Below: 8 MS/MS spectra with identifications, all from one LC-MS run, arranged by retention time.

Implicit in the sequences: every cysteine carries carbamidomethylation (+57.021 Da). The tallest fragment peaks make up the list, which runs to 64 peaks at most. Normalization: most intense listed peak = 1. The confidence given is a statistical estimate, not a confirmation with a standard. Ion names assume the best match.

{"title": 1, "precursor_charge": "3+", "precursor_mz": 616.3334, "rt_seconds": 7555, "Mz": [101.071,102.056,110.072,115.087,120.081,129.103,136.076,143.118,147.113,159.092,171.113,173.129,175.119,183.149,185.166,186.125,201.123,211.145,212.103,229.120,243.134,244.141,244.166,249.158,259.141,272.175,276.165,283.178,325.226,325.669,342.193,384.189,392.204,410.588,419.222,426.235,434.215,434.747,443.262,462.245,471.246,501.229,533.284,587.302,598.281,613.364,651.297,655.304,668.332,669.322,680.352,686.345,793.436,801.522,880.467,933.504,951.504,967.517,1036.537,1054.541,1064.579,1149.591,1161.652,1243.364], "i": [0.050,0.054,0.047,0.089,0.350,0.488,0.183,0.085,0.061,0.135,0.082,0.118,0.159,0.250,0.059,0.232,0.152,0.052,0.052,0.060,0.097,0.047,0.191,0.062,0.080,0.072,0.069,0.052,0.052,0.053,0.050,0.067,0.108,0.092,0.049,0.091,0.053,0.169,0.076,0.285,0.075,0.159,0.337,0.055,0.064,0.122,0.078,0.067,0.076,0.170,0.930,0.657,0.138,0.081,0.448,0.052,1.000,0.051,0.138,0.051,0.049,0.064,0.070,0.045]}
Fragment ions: {"y1": 175.119, "y2": 276.165, "y3": 462.245, "y4": 533.284, "y5": 680.352, "y6": 793.436, "y7": 880.467, "y8": 951.504, "y9": 1064.579, "y10": 1161.652, "b2": 186.125, "b3": 283.178, "b7": 686.345, "b8(2+)": 392.204, "b10": 967.517, "b11": 1054.541, "y2-NH3": 259.141, "y8-H2O": 933.504, "b7-H2O": 668.332, "b7-NH3": 669.322, "b11-H2O": 1036.537, "SI-CO internal": 173.129, "PI-CO internal": 183.149, "SI internal": 201.123, "PI internal": 211.145, "NP internal": 212.103, "TNPI internal": 426.235, "PTSTN internal": 501.229, "PTSTNP internal": 598.281, "imm(F)": 120.081, "imm(W)": 159.092}
First choice: GKPTSTNPIASIFAWTR
Estimated confidence: near certain, 99%
Formula: C84H131N23O24
Theoretical neutral mass: 1845.9737 Da
Protein: Isocitrate dehydrogenase [NADP] (DPMN_020982, A0A9D4NM55)
Neutral mass: 1845.978 Da

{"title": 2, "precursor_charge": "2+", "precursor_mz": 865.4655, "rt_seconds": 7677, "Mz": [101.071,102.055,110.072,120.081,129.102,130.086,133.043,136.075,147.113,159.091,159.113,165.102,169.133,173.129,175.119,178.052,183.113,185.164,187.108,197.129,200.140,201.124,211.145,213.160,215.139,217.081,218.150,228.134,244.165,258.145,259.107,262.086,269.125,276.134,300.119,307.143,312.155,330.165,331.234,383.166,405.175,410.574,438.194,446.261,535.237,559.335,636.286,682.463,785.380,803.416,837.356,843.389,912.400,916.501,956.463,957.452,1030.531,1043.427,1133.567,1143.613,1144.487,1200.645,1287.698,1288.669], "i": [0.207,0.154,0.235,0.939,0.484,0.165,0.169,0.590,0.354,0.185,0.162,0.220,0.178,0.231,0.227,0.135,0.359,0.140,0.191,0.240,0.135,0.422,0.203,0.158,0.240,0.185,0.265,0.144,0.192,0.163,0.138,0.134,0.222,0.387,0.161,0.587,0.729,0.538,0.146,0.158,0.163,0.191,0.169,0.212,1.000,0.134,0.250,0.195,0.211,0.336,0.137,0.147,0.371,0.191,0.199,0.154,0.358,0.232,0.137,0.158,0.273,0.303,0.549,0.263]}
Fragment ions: {"y1": 147.113, "y2": 218.150, "y3": 331.234, "y4": 446.261, "y7": 803.416, "y8": 916.501, "y9": 1030.531, "y10": 1143.613, "y11": 1200.645, "b2": 201.124, "b3": 330.165, "y1-H2O": 129.102, "y1-NH3": 130.086, "y2-H2O": 200.140, "b2-H2O": 183.113, "b3-H2O": 312.155, "a2": 173.129, "LSG internal": 258.145, "imm(E)": 102.055}
First choice: ISELSGLNIEDIDIAK
Estimated confidence: near certain, 99%
Formula: C75H128N18O28
Theoretical neutral mass: 1728.9145 Da
Protein: Ubiquitin carboxyl-terminal hydrolase 47 (DPMN_054623, A0A9D4HRF3)
Neutral mass: 1728.916 Da
Probable second peptide in the scan: FQESETLSPGNNFTMFETPMCK [z=3] - b2 276.134, y2 307.143, b3 405.175, y4 535.237, y5 636.286, y7 912.400, y9 1144.487

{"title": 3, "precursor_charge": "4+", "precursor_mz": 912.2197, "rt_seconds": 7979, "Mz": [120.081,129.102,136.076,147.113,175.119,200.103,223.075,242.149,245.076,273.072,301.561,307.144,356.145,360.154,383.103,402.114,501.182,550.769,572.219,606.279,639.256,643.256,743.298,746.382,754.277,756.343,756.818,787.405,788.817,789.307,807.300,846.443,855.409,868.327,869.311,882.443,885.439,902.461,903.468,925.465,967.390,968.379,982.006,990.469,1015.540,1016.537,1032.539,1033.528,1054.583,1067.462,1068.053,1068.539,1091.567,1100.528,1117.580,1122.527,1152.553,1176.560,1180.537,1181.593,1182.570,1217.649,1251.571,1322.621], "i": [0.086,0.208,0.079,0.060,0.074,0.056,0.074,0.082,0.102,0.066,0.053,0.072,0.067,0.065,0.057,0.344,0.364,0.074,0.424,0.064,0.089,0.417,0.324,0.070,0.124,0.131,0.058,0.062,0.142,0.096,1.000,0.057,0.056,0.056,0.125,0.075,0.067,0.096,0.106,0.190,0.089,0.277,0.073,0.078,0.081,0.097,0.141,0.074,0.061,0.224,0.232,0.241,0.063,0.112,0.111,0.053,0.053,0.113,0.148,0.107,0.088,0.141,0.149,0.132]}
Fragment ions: {"y1": 147.113, "y10": 1091.567, "y16(2+)": 846.443, "y18(2+)": 925.465, "y19(2+)": 982.006, "y20(2+)": 1032.539, "y21(2+)": 1068.053, "y22(2+)": 1117.580, "b10": 1100.528, "b10(2+)": 550.769, "y1-H2O": 129.102, "y9-H2O": 1016.537}
First choice: MSKPVTTPEEIAQVATISANGDKSVGELISDAMKK
Estimated confidence: very likely, 90%
Formula: C155H265N41O55S2
Theoretical neutral mass: 3644.8641 Da
Protein: Heat shock protein 60 (DPMN_062056, A0A9D4HIY9)
Neutral mass: 3644.850 Da

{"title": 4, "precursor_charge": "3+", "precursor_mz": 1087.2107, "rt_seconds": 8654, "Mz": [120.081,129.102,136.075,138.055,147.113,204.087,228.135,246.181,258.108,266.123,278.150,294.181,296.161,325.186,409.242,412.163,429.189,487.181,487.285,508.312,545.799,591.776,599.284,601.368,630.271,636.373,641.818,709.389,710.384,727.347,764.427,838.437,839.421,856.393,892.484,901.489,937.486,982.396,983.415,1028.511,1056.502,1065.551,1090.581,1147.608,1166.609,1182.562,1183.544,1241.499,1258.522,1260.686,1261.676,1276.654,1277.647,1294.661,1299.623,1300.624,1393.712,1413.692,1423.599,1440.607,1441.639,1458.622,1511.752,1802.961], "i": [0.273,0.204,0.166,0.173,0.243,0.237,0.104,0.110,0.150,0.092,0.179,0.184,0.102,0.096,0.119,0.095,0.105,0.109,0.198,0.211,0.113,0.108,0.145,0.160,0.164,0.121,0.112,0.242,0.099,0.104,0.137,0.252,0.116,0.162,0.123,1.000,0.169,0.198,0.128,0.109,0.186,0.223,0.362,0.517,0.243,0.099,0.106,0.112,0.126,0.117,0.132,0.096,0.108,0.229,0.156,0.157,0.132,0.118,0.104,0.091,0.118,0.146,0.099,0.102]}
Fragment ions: {"y1": 147.113, "y2": 294.181, "y4": 508.312, "y7": 709.389, "y8": 838.437, "y9": 937.486, "y10": 1065.551, "y11": 1166.609, "y12": 1294.661, "y13": 1393.712, "y17(2+)": 901.489, "b8": 982.396, "b10": 1258.522, "b12": 1458.622, "y1-H2O": 129.102, "y12-H2O": 1276.654, "y12-NH3": 1277.647, "y17-H2O(2+)": 892.484, "b3-H2O": 412.163, "b5-H2O": 630.271, "b10-NH3": 1241.499, "b12-H2O": 1440.607, "VQ internal": 228.135, "TPP-H2O internal": 278.150, "TPP internal": 296.161, "PPTL internal": 409.242, "PPTLVQ internal": 636.373, "imm(F)": 120.081, "imm(Y)": 136.075}
First choice: EHYFANGYFEVTPPTLVQTQVEGGSTLFK
Estimated confidence: very likely, 90%
Formula: C151H219N35O46
Theoretical neutral mass: 3258.5873 Da
Protein: Asparagine--tRNA ligase, cytoplasmic (DPMN_115453, A0A9D4QSH3)
Neutral mass: 3258.610 Da
Probable second peptide in the scan: DRNNVQESLGSVLVDAGNELGPGTAYGNALVK [z=3] - y2 246.181, y6 601.368, b6 727.347, y7 764.427, b7 856.393, b9 1056.502, y11 1090.581, y12 1147.608, y13 1260.686, b12 1299.623

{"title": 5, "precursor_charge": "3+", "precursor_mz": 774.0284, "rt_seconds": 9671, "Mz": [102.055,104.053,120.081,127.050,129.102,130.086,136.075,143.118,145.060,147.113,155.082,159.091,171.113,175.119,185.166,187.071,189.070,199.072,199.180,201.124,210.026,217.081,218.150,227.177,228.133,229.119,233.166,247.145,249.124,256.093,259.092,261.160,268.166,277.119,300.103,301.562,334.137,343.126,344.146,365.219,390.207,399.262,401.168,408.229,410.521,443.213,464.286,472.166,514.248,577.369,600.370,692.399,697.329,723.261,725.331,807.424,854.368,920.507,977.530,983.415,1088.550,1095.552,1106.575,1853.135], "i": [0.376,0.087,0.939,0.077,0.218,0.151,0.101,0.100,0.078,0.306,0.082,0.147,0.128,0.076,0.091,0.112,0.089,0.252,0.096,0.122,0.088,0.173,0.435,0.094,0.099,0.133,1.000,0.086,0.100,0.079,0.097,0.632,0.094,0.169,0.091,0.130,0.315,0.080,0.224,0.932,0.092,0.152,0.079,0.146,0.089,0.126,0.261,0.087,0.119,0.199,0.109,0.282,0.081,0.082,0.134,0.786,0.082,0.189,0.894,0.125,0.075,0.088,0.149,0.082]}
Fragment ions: {"y1": 147.113, "y2": 218.150, "y3": 365.219, "y4": 464.286, "y5": 577.369, "y6": 692.399, "y7": 807.424, "y8": 920.507, "y9": 977.530, "y10": 1106.575, "b2": 261.160, "b3": 408.229, "b6": 725.331, "b7": 854.368, "b8": 983.415, "y1-H2O": 129.102, "y1-NH3": 130.086, "y2-NH3": 201.124, "y10-H2O": 1088.550, "a2": 233.166, "SG-H2O internal": 127.050, "GL-CO internal": 143.118, "SG internal": 145.060, "GL internal": 171.113, "EG internal": 187.071, "GM internal": 189.070, "ES-H2O internal": 199.072, "ES internal": 217.081, "LD internal": 229.119, "VF internal": 247.145, "FE-CO internal": 249.124, "EE internal": 259.092, "FE internal": 277.119, "FEG internal": 334.137, "LDD internal": 344.146, "GLDD internal": 401.168, "DDLV internal": 443.213, "imm(E)": 102.055, "imm(M)": 104.053, "imm(F)": 120.081}
First choice: FIFEGMEESGSEGLDDLVFAK
Estimated confidence: near certain, 99%
Formula: C104H154N22O36S
Theoretical neutral mass: 2319.0617 Da
Protein: Peptidase M20 dimerisation domain-containing protein (DPMN_000796, A0A9D4RS62)
Neutral mass: 2319.063 Da

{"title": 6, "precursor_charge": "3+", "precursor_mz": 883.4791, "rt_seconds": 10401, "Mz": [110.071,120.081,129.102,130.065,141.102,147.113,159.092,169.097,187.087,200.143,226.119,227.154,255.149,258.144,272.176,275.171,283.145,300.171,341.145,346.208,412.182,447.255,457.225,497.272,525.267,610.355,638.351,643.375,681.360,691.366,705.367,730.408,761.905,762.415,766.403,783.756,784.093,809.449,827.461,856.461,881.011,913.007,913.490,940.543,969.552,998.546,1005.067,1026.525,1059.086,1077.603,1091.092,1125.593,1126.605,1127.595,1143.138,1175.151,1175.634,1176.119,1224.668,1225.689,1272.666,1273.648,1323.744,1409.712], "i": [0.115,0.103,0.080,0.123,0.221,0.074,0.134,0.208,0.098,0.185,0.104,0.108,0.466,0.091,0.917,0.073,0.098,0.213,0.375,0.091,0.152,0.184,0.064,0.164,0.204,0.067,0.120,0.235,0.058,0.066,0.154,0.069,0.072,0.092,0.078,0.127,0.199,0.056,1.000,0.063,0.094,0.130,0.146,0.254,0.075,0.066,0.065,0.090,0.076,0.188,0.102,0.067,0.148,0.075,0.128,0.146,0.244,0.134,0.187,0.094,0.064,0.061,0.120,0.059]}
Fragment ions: {"y1": 147.113, "y2": 275.171, "y3": 346.208, "y4": 447.255, "y6": 643.375, "y7": 730.408, "y8": 827.461, "y9": 940.543, "y10": 1077.603, "y11": 1224.668, "y12": 1323.744, "y15(2+)": 856.461, "y16(2+)": 913.007, "y17(2+)": 969.552, "y18(2+)": 1005.067, "y20(2+)": 1091.092, "y21(2+)": 1126.605, "y22(3+)": 783.756, "b2": 300.171, "y1-H2O": 129.102, "y2-NH3": 258.144, "y8-H2O": 809.449, "y16-CH4SO(2+)": 881.011, "y20-CH4SO(2+)": 1059.086, "a2": 272.176, "PA-CO internal": 141.102, "PA internal": 169.097, "PAG internal": 226.119, "PAGD internal": 341.145, "PAGDA internal": 412.182, "PVTAQ internal": 497.272, "PAGDAL internal": 525.267, "imm(H)": 110.071, "imm(F)": 120.081, "imm(W)": 159.092, "y22(3+) 13C": 784.093}
First choice: WLPAGDALLQM[Oxidation]IVFHLPSPVTAQK
Estimated confidence: near certain, 99%
Formula: C124H194N30O32S
Theoretical neutral mass: 2647.4196 Da
Protein: Tr-type G domain-containing protein (DPMN_107685, A0A9D4K7C8)
Neutral mass: 2647.415 Da

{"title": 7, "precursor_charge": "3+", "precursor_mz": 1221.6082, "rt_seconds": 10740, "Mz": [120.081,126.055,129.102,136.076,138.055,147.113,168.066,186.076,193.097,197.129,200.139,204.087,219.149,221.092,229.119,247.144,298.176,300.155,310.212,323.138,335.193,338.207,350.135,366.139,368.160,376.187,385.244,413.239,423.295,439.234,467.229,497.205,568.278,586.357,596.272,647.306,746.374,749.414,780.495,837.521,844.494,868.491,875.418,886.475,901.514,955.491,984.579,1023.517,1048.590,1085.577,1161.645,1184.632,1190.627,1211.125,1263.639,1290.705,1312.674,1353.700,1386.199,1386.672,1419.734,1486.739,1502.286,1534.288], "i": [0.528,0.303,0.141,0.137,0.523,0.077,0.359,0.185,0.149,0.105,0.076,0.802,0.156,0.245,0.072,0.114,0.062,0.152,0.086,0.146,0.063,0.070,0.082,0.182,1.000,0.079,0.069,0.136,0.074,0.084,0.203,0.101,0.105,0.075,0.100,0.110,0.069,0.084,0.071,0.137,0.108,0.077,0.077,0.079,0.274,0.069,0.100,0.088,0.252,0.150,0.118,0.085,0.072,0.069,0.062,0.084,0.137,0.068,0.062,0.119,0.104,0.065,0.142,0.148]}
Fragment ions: {"y1": 147.113, "y7": 844.494, "y8": 901.514, "y9": 1048.590, "y11": 1290.705, "y21(2+)": 1211.125, "y27(2+)": 1534.288, "b2": 221.092, "b3": 368.160, "b4": 467.229, "b5": 596.272, "y1-H2O": 129.102, "y7-CH4SO": 780.495, "y8-CH4SO": 837.521, "y9-CH4SO": 984.579, "y27-CH4SO(2+)": 1502.286, "b8-H2O": 875.418, "a2": 193.097, "a4": 439.234, "a5": 568.278, "PTV internal": 298.176, "FSD internal": 350.135, "FVE internal": 376.187, "PTVFSD internal": 647.306, "imm(F)": 120.081, "imm(Y)": 136.076}
First choice: GYFVEPTVFSDVKDDMTIAKEEIFGPVM[Oxidation]QIIK
Estimated confidence: very likely, 90%
Formula: C168H260N36O51S2
Theoretical neutral mass: 3661.8300 Da
Protein: aldehyde dehydrogenase (NAD(+)) (DPMN_103504, A0A9D4HA63)
Neutral mass: 3661.803 Da

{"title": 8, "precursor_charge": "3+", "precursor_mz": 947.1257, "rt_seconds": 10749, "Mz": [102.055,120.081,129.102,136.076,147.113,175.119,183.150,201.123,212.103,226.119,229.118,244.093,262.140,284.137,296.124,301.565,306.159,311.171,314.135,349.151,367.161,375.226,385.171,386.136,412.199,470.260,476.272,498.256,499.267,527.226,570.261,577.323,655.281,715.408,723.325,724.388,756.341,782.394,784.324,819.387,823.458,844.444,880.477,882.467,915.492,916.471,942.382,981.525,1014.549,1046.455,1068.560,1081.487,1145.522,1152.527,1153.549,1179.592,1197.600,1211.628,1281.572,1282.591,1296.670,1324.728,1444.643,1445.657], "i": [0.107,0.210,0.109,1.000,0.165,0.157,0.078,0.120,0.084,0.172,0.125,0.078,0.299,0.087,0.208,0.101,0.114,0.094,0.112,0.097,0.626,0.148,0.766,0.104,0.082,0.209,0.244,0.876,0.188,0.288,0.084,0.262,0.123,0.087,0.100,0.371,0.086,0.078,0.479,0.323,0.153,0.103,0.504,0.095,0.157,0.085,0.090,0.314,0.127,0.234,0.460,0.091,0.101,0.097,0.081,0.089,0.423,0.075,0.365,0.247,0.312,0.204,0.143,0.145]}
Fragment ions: {"y1": 147.113, "y2": 262.140, "y3": 375.226, "y4": 476.272, "y5": 577.323, "y6": 724.388, "y7": 823.458, "y8": 880.477, "y9": 981.525, "y10": 1068.560, "y11": 1197.600, "y12": 1296.670, "b3": 314.135, "b4": 385.171, "b5": 498.256, "b11": 1081.487, "b12": 1152.527, "b13": 1281.572, "b14": 1444.643, "y1-H2O": 129.102, "y11-H2O": 1179.592, "b3-H2O": 296.124, "b4-H2O": 367.161, "a5": 470.260, "VE-CO internal": 201.123, "VE internal": 229.118, "GAD internal": 244.093, "PW internal": 284.137, "PWGA internal": 412.199, "PWGAD internal": 527.226, "imm(E)": 102.055, "imm(F)": 120.081, "imm(Y)": 136.076, "b14 13C": 1445.657}
First choice: DPTAIPWGADGAEYVVESTGVFTTIDK
Estimated confidence: near certain, 99%
Formula: C128H191N29O44
Theoretical neutral mass: 2838.3600 Da
Protein: Glyceraldehyde-3-phosphate dehydrogenase (DPMN_123012, A0A9D4GTI0)
Neutral mass: 2838.355 Da

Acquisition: The sample analysed here came from Dreissena rostriformis bugensis. Quagga mussels (Dreissena bugensis) were exposed for nine days to microplastic particles of polyamide, polyethylene terephthalate, polystyrene or polylactic acid, or to ground mussel shell as a natural particle control. Behaviour, antioxidant enzyme activity and the digestive gland proteome were compared between exposure groups. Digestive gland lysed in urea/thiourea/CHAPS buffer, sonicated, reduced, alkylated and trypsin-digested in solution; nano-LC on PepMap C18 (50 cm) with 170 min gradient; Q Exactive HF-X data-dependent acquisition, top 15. The protein sample was treated with trypsin for digestion. The instrument in this experiment was Q Exactive HF-X.